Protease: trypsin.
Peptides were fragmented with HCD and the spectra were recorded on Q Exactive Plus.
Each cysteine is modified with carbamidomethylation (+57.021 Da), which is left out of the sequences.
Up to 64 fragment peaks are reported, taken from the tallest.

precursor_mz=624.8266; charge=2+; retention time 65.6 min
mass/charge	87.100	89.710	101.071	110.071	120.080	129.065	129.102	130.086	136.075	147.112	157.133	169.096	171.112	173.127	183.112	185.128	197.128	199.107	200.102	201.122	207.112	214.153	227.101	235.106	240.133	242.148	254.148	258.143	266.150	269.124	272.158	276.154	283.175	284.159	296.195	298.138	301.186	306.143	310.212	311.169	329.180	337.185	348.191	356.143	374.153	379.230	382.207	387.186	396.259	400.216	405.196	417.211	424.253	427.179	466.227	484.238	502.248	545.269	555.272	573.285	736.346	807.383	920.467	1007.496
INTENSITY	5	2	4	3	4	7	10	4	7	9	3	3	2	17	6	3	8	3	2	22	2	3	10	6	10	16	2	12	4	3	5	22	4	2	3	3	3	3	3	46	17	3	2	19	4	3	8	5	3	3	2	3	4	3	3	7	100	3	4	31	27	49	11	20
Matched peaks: a2 (101.071), b2 (129.065), y1-H2O (129.102), y1-NH3 (130.086), Y immonium (136.075), y1 (147.112), AI-CO internal (157.133), AP internal (169.096), IS-CO internal (173.127), IS-H2O internal (183.112), AI internal (185.128), PE-CO internal (199.107), IS internal (201.122), AY-CO internal (207.112), a3 (214.153), PE internal (227.101), AY internal (235.106), b3 (242.148), AIS-H2O internal (254.148), y2-H2O (258.143), AIS internal (272.158), y2 (276.154), APE internal (298.138), a4 (301.186), AYA internal (306.143), b4-H2O (311.169), b4 (329.180), IAY internal (348.191), PEE internal (356.143), y3-H2O (387.186), y3 (405.196), b5-H2O (424.253), APEE internal (427.179), y4-H2O (484.238), y4 (502.248), y5-H2O (555.272), y5 (573.285), y6 (736.346), y7 (807.383), y8 (920.467), y9 (1007.496)
Candidate: GAISIAYAPEEK
Est. probability: 99%
Close rivals: none close
Calculated mass: 1247.6398 Da; Precursor error: -0.9 ppm; Matched intensity: 86%; Bond coverage: 10 of 11; Precursor neutral mass: 1247.639 Da